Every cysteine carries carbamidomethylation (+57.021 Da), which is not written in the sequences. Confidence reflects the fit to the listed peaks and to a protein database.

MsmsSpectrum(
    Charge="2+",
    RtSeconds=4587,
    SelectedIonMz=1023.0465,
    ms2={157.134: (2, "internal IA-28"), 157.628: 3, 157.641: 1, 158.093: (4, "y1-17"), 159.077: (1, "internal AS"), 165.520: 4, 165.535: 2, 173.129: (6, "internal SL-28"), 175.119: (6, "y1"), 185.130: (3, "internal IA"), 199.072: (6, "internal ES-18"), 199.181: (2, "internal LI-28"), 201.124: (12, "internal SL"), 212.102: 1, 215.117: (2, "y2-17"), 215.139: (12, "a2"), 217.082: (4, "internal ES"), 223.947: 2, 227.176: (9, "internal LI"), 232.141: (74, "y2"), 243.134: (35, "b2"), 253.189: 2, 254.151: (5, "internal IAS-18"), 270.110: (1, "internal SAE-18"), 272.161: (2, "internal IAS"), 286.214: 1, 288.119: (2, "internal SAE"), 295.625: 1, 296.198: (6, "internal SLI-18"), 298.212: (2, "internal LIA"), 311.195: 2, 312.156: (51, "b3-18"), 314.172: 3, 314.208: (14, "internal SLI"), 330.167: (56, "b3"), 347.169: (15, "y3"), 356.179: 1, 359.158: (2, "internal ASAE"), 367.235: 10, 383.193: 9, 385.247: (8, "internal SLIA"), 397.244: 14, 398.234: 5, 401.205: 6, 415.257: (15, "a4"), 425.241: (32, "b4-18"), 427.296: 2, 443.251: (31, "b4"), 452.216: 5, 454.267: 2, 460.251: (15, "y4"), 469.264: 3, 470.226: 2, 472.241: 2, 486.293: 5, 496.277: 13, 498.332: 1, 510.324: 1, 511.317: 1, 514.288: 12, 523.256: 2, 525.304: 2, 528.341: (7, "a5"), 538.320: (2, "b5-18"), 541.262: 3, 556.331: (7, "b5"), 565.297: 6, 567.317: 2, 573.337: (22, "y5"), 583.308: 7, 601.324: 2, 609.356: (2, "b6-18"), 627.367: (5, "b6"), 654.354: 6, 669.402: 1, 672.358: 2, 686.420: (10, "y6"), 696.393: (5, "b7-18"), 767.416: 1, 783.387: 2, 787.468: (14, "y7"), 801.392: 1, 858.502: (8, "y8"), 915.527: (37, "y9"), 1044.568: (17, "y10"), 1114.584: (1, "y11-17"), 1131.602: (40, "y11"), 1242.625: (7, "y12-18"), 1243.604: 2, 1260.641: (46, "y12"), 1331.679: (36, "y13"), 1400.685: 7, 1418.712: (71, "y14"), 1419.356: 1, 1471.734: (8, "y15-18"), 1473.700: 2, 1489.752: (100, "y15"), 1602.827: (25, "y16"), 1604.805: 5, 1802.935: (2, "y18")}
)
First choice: IESLIASAESEGATILLDGR
Est. probability: 0.99
Other candidates: none found
Calculated monoisotopic mass: 2044.0688 Da
Error: +4.7 ppm
Intensity explained: 84%
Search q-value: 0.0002
Protein: methylmalonate-semialdehyde dehydrogenase (CoA acylating) (SMACR_04851, A0A8S8ZY10)
Location: 417-436
Observed mass: 2044.078 Da
Order not fixed by the main ion series: I1-E2

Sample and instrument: The specimen is from Sordaria macrospora. Proteolytic enzyme: trypsin. Recorded with HCD fragmentation (instrument: Q Exactive HF).